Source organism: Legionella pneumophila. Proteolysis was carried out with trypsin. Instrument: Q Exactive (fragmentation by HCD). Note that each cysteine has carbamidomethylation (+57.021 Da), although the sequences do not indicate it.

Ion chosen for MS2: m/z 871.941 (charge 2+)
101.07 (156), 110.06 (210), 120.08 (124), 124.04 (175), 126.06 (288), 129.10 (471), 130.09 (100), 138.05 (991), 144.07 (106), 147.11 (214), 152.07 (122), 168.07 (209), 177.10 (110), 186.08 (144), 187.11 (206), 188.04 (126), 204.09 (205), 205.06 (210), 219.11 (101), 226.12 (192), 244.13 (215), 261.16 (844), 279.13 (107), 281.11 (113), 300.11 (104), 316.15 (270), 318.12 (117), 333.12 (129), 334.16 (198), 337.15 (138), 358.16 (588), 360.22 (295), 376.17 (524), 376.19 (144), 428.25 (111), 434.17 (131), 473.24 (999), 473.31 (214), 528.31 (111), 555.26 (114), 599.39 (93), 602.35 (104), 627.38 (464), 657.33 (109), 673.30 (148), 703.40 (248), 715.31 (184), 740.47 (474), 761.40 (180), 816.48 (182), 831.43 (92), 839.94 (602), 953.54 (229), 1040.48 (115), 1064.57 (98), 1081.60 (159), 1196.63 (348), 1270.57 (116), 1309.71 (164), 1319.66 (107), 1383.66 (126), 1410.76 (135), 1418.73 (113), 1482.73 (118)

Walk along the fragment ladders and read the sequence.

Precursor m/z 871.941 at 2+ works out to 1741.867 Da neutral mass.

y series read C-terminus first; origin at water plus a proton (19.018):
y1 147.11: +128.09 = K
y2 261.16: +114.05 = N
y3 360.22: +99.06 = V
y4 473.31: +113.09 = L/I
y5 602.35: +129.04 = E
y6 703.40: +101.05 = T
y7 816.48: +113.08 = L/I
y8 953.54: +137.06 = H
y9 1081.60: +128.06 = Q
y10 1196.63: +115.03 = D
y11 1309.71: +113.08 = L/I
y12 1410.76: +101.05 = T
From the end of the y ladder to the whole peptide (MH+): 332.11 = a gap, not read here

b series, N-terminal end first, starting from the mass of a proton (1.007):
b2 205.06: +204.05 = a gap that could be G + M(+15.99)
b3 333.12: +128.06 = Q
b4 434.17: +101.05 = T
b 1040.48: +606.31 = a gap, not read here
b 1270.57: +230.09 = a gap that could be E + T, or M + V
b 1383.66: +113.09 = L/I
b 1482.73: +99.07 = V
Final b -> MH+ less water: 242.13 = a gap that could be E + L/I, or K + N

Combined: {204.05}QTLDQHLTELVNK. These steps give only the mass of each gap. I and L are not distinguished.

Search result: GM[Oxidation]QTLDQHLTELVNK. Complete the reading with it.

204.05 = GM[Oxidation] (calculated 204.057)
Its calculated mass is 1741.867 Da, and the precursor gives 1741.867.

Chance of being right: 99%
Peak identities: 101.07 (immonium Q); 129.10 (y1-H2O); 130.09 (y1-NH3); 147.11 (y1); 205.06 (b2); 244.13 (y2-NH3); 261.16 (y2); 333.12 (b3); 360.22 (y3); 434.17 (b4); 473.31 (y4); 602.35 (y5); 703.40 (y6); 761.40 (y13-NH3²⁺); 816.48 (y7); 839.94 (p-CH4SO²⁺); 953.54 (y8); 1040.48 (b9); 1064.57 (y9-NH3); 1081.60 (y9); 1196.63 (y10); 1270.57 (b11); 1309.71 (y11); 1319.66 (b12-CH4SO); 1383.66 (b12); 1410.76 (y12); 1418.73 (b13-CH4SO); 1482.73 (b13)